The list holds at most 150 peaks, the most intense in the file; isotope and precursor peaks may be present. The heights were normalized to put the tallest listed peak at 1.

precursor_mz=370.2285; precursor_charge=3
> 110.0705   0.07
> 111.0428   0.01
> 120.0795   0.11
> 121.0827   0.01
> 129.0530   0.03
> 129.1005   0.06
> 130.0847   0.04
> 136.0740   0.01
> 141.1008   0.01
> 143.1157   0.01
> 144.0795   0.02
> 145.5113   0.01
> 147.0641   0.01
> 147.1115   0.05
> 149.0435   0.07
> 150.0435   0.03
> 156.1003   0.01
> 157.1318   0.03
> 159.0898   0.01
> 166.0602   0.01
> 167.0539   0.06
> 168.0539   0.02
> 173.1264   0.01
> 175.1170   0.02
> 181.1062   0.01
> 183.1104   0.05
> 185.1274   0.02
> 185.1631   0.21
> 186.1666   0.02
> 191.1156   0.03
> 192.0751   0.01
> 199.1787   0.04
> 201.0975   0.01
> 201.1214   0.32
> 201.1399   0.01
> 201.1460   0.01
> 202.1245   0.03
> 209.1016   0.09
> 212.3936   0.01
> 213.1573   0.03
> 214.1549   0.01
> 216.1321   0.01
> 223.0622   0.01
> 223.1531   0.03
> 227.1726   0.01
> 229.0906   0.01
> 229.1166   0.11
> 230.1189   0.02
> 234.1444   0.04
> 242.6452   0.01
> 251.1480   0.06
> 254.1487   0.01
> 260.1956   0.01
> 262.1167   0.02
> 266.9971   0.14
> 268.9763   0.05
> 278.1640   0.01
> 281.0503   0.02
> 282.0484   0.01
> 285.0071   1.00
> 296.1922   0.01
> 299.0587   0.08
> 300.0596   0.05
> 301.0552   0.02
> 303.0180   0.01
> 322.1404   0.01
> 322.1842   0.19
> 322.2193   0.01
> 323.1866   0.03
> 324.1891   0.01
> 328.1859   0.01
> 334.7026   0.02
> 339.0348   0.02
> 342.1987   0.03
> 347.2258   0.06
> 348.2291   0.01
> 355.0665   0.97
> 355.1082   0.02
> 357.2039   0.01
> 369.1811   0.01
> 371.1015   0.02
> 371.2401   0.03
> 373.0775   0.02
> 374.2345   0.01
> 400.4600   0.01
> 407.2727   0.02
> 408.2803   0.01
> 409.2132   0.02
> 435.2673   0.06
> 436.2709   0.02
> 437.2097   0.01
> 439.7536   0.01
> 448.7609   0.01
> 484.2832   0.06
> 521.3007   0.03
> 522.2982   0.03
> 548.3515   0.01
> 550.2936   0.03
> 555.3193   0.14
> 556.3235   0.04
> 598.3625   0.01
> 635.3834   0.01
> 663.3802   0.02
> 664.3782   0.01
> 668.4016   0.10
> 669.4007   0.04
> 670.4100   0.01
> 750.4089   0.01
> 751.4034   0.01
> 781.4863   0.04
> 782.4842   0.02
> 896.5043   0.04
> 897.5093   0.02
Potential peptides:
1. VLDLIAHISK: very high
Modified residues: none | Formula: C51H89N13O14 | Explained intensity: 20% | Backbone bonds with an ion: 8 of 9 | Observed mass: 1107.664 Da | Order taken from the database: V1-L2
Fragment ions:
  147.1115 y1
  234.1444 y2
  347.2258 y3
  484.2832 y4
  242.6452 y4(2+)
  555.3193 y5
  278.1640 y5(2+)
  668.4016 y6
  334.7026 y6(2+)
  781.4863 y7
  896.5043 y8
  448.7609 y8(2+)
  213.1573 b2
  328.1859 b3
  129.1005 y1-H2O
  130.0847 y1-NH3
  216.1321 y2-H2O
  439.7536 y8-H2O(2+)
  185.1631 a2
  110.0705 immonium H
  186.1666 a2 iso1
  348.2291 y3 iso1
  556.3235 y5 iso1
  669.4007 y6 iso1
  670.4100 y6 iso2
  782.4842 y7 iso1
  897.5093 y8 iso1

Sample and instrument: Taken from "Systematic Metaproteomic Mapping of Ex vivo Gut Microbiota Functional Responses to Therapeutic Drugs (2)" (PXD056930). Conditions of this sample: organism: human gut metagenome; material: feces (ex vivo cultured gut microbiota). Peptides were generated by digestion with trypsin. Recorded with HCD fragmentation (instrument: Orbitrap Exploris 480).